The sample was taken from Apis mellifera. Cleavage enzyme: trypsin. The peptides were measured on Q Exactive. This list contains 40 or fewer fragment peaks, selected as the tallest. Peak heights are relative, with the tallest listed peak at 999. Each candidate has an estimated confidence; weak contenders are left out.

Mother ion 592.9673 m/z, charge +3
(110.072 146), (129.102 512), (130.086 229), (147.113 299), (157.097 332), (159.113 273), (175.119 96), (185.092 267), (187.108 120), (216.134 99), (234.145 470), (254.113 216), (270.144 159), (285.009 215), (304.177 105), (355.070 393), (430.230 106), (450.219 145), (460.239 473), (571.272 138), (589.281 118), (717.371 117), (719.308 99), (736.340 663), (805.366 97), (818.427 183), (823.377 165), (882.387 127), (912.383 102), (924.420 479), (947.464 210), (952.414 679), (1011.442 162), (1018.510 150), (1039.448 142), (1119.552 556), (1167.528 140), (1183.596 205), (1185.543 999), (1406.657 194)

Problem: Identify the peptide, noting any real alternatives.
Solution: SPSVTSVTAETKEPTDK
Probability correct: 0.99

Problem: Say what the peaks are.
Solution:
129.102	y1-H2O
130.086	y1-NH3
147.113	y1
157.097	a2
185.092	b2
254.113	b3-H2O
430.230	internal AETK
460.239	y4
571.272	y5-H2O
589.281	y5
717.371	y6
818.427	y7
947.464	y8
1018.510	y9
1119.552	y10
Looks chimeric with: RFPGYDSESK, 2+, precursor 593.28. Ions: y2 234.145, b2 304.177, y4 450.219, b6 736.340, b7 823.377, y8 882.387, b8 952.414, b9 1039.448